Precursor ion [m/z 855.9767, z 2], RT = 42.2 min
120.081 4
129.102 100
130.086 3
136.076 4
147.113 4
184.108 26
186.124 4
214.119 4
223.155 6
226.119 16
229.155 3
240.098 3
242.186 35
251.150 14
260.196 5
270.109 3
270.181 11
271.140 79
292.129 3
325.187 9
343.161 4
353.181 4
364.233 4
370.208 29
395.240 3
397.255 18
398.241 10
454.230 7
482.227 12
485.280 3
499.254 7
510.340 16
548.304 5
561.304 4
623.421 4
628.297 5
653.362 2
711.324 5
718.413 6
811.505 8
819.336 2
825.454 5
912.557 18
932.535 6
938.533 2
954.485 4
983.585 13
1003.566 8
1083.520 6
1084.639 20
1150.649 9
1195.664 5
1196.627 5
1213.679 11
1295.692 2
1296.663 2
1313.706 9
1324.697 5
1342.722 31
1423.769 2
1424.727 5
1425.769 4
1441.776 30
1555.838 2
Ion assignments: 147.113 (y1); 548.304 (y5); 718.413 (y7); 932.535 (y9); 1003.566 (y10); 1150.649 (y11); 1313.706 (y12); 1441.776 (y13); 270.181 (b2); 398.241 (b3); 561.304 (b4); 130.086 (y1-17); 1295.692 (y12-18); 1296.663 (y12-17); 1423.769 (y13-18); 1424.727 (y13-17); 129.102 (a1); 242.186 (a2); 120.081 (immonium F); 136.076 (immonium Y)
Proposed peptides:
* (cam)-VIQYFATIAVTGDKK (low)

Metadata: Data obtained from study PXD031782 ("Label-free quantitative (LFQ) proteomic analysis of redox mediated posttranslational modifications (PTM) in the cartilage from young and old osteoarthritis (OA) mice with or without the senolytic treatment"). Species sampled: Mus musculus. Conditions of this sample: strain: C57BL/6; material: knee joint cartilage; health: osteoarthritis (anterior cruciate ligament transection). Proteins were subjected to digestion with trypsin. Measured on Q Exactive HF.